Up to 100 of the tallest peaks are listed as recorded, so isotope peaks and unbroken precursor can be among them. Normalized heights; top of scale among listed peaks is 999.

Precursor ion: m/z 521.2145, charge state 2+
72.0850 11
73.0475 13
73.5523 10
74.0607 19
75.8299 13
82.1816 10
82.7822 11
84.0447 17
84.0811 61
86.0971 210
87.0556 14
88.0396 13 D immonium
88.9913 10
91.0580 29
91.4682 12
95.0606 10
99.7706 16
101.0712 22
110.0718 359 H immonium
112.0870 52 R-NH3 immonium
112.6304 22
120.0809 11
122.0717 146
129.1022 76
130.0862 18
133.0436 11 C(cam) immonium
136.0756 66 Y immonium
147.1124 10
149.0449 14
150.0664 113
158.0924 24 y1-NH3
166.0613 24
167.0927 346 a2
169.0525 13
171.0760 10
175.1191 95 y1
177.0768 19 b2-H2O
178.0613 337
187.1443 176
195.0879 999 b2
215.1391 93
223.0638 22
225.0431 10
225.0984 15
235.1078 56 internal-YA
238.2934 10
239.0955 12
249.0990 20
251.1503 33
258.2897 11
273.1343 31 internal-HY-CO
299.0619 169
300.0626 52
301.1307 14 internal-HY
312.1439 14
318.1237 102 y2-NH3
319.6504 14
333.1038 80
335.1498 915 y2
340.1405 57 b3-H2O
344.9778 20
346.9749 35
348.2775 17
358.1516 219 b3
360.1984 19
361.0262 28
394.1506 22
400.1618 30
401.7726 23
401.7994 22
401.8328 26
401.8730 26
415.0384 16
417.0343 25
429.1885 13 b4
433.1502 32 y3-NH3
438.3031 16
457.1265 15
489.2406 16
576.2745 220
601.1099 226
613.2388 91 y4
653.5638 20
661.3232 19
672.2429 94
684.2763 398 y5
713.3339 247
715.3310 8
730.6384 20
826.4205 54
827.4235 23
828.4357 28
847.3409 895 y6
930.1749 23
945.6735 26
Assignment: GHYAYDC[Carbamidomethyl]R
Confidence: secure, 99%
Bond coverage: 5 of 7 | Residues whose order the peaks leave open: G1-H2, Y5-D6

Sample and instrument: Derived from Schistosoma mansoni. Conditions of this sample: material: esophageal fragment; time: adult, 45 days after mouse infection. Peptides were generated by digestion with trypsin.